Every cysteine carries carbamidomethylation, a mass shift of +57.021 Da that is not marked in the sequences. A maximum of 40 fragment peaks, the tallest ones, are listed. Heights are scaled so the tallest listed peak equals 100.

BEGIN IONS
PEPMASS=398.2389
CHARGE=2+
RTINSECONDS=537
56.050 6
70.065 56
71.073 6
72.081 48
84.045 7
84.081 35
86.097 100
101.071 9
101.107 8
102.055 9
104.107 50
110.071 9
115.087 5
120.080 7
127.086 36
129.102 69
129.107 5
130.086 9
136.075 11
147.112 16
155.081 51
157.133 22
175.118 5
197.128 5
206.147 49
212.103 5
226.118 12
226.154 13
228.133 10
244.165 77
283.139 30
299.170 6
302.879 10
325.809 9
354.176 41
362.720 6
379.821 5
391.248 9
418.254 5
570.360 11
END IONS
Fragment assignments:
* 244.17 = y2
* 129.10 = y1-H2O
* 70.07 = Imm-P
* 155.08 = b2
* 72.08 = Imm-V
* 354.18 = b5
* 127.09 = a2
* 84.08 = Imm-K-NH3
* 283.14 = b4
* 147.11 = y1
* 226.15 = y2-H2O
* 226.12 = b3
* 570.36 = y6
* 228.13 = internal-GAV
* 130.09 = y1-NH3
* 101.11 = Imm-K
* 299.17 = internal-AGAV
* 197.13 = internal-VP
Candidate peptides:
1. (+26.02)-AGAGAVVPK, probable, 90%
Mass error: -2.2 ppm | Source protein: NADH dehydrogenase [ubiquinone] iron-sulfur protein 7, mitochondrial (Ndufs7, Q9DC70) | Residues: 54-62 | Protein's organism: Mus musculus

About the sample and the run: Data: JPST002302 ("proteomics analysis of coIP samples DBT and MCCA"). Organism: Mus musculus. Recorded for this sample: genotype: wild type; treatment: anti-DBT antibody pull-down. Proteins were proteolysed with trypsin. Mass spectrometer: Q Exactive. Fragmentation method: HCD.